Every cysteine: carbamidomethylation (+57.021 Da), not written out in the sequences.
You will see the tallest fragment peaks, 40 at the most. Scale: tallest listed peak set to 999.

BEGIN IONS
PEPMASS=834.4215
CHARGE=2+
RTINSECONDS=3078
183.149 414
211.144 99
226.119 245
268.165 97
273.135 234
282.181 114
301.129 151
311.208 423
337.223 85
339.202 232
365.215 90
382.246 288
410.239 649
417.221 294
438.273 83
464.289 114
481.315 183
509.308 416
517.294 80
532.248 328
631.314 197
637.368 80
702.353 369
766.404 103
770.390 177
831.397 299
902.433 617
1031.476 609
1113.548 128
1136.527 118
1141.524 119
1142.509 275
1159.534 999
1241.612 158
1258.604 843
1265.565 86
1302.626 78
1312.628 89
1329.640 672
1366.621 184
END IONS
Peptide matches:
1. AGPIAVQEAEAVDNQR: near certain
Modified residues: none | Elemental formula: C69H114N22O26 | Monoisotopic mass: 1666.8275 Da | Error: +0.6 ppm | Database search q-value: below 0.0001 | Order taken from the database: A1-G2, N14-R16
Peak annotations: y3 = 417.221, y4 = 532.248, y5 = 631.314, y6 = 702.353, y7 = 831.397, y8 = 902.433, y9 = 1031.476, y10 = 1159.534, y11 = 1258.604, y12 = 1329.640, y14²⁺ = 770.390, b3 = 226.119, b4 = 339.202, b5 = 410.239, b6 = 509.308, b7 = 637.368, b8 = 766.404, y10-H2O = 1141.524, y10-NH3 = 1142.509, a4 = 311.208, a5 = 382.246, a6 = 481.315, internal PI-CO = 183.149, internal PI = 211.144, internal GPI = 268.165, internal PIA = 282.181

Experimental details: Sample from Bos taurus. The sample: material: testes parenchyma. Enzyme used for proteolysis: trypsin. Run on Q Exactive, fragmented with HCD.